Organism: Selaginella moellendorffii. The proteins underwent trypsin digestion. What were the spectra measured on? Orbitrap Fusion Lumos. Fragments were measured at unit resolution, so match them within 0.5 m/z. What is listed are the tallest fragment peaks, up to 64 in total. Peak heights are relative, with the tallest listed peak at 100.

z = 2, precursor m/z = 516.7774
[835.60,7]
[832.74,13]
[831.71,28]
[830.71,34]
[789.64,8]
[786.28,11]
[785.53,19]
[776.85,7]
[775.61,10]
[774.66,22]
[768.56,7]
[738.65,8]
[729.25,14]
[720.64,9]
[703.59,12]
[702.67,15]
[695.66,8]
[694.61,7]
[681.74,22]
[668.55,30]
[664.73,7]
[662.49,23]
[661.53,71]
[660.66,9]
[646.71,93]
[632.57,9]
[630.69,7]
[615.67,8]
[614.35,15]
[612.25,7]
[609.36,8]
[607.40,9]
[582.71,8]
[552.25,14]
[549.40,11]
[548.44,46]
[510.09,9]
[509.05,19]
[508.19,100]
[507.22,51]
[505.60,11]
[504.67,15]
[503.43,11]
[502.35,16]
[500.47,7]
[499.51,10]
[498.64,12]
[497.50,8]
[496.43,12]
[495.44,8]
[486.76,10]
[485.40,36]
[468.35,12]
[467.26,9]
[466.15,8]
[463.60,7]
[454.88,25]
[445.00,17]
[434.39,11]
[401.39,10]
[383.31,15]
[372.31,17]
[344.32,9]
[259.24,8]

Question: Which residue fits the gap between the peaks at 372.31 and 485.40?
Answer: The two peaks differ by 113.09; this matches leucine or isoleucine (L/I), residue mass 113.08.

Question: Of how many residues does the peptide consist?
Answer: Length: 9 residues.

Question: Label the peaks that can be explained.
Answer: 434.39 [y3 +WTK] | 548.44 [y4 +N] | 661.53 [y5 +I] | 774.66 [y6 +L] | 445.00 [y7++ +N] | 259.24 [b3 +SGN] | 372.31 [b4 +L] | 485.40 [b5 +I] | 785.53 [b7 +NW] | 468.35 [b5-NH3] | 768.56 [b7-NH3] | 508.19 [parent-H2O++] | 549.40 [y4 13C] | 662.49 [y5 13C] | 775.61 [y6 13C]

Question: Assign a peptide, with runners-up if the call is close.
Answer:
- SGNLINWTK 0.99

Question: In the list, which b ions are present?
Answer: b3, b4, b5 and b7.

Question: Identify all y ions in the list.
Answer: y3, y4, y5, y6 and y7.

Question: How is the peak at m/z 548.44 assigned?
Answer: The signal at m/z 548.44 corresponds to y4, namely the last 4 residues (NWTK), charge 1+.

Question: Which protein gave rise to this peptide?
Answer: Phosphotransferase (SELMODRAFT_150326, D8RVJ0), residues 168 to 176 (other genes whose proteins hold it: 1).